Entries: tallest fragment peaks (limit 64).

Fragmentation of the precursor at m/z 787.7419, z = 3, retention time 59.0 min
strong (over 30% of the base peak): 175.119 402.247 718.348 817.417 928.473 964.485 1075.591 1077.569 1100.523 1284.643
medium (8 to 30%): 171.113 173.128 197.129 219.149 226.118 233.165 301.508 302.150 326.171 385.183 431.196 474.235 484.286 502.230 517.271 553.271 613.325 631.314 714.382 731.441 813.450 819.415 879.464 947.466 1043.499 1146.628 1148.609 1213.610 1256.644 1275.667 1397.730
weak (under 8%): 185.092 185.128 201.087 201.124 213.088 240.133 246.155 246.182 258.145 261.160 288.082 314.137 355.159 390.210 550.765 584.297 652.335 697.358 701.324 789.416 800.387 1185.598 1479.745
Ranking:
  IRVDETVDN[Deamidated]GLALFVSNDNLR, 99%
Chemical formula: C101H165N29O36; Mass error: +2.8 ppm; Share of listed intensity explained: 68%; Protein: Aspartate-semialdehyde dehydrogenase (asd, A0ABY6IJY3); Protein positions: 302-322; Observed mass: 2360.204 Da
Fragment matches:
y6 718.348
y8 964.485
y7 817.417
b10 1100.523
b12 1284.643
y9 1077.569
y1 175.119
y3 402.247
b8 928.473
y5 631.314
b9 1043.499
y10 1148.609
b7 813.450
b11 1213.610
b13 1397.730
internal-LF-CO 233.165
b6 714.382
y4 517.271
a12 1256.644
b5 613.325
b4 484.286
internal-TV-CO 173.128
y8-NH3 947.466
internal-GL 171.113
y8-NH3(2+) 474.235
internal-DN[Deamidated]G 288.082
internal-LA 185.128
internal-TV 201.124
y6-NH3 701.324
internal-LF 261.160
b10(2+) 550.765
y7-NH3 800.387
b6-NH3 697.358

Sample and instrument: Organism of origin: Streptomyces peucetius subsp. caesius. enzyme=trypsin. Instrument: Q Exactive HF (fragmentation by HCD).